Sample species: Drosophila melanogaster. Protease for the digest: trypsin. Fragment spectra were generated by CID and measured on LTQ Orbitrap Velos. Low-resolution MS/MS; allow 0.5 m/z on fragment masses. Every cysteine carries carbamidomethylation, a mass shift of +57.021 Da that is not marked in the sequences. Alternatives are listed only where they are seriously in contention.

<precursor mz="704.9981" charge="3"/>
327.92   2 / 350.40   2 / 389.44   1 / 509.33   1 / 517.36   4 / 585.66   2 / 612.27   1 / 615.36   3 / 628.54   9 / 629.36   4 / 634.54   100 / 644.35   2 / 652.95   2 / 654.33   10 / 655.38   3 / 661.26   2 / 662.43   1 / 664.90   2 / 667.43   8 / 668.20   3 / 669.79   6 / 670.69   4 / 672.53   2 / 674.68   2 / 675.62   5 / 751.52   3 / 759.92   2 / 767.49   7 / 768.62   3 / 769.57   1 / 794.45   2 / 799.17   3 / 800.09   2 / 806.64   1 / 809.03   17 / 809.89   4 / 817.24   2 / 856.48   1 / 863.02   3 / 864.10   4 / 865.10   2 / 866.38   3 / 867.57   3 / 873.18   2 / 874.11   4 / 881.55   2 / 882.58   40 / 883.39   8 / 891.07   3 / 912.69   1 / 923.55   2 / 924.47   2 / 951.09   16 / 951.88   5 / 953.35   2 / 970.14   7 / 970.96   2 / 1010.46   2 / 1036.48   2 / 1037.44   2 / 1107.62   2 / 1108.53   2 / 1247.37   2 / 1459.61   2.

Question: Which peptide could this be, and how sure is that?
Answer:
- LVHFDDESCGSVLHQVDR (prob. 0.99)

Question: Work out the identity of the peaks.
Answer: 350.40: b3, 517.36: y4, 615.36: b11-H2O²⁺, 634.54: y16³⁺, 654.33: y5, 655.38: y5+i, 751.52: y13²⁺, 767.49: y6, 768.62: y6+i, 799.17: b14²⁺, 809.03: y14²⁺, 863.02: b15²⁺, 866.38: y7, 882.58: y15²⁺, 951.09: y16²⁺, 970.14: b17²⁺, 1247.37: b11